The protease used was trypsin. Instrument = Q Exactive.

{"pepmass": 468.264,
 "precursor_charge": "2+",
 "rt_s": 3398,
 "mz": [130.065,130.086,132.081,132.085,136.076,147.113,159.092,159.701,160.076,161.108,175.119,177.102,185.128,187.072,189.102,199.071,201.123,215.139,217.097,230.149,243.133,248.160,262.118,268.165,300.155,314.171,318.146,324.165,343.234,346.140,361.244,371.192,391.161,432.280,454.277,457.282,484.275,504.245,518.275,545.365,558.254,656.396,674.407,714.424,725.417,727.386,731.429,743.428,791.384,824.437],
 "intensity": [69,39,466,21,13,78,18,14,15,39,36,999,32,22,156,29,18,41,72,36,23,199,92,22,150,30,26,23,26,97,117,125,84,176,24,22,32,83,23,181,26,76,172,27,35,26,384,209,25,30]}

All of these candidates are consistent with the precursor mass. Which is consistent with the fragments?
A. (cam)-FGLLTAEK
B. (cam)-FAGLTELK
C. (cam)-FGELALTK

Pick C, (cam)-FGELALTK.

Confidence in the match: probable, 85%
Peak identities: {"130.086": "y1-NH3", "147.113": "y1", "177.102": "a1", "185.128": "int LA", "187.072": "int GE", "215.139": "int LT", "230.149": "y2-H2O", "243.133": "int EL", "248.160": "y2", "262.118": "b2", "300.155": "int GEL", "314.171": "int ELA", "343.234": "y3-H2O", "361.244": "y3", "371.192": "int GELA", "391.161": "b3", "432.280": "y4", "504.245": "b4", "545.365": "y5", "656.396": "y6-H2O", "674.407": "y6", "731.429": "y7"}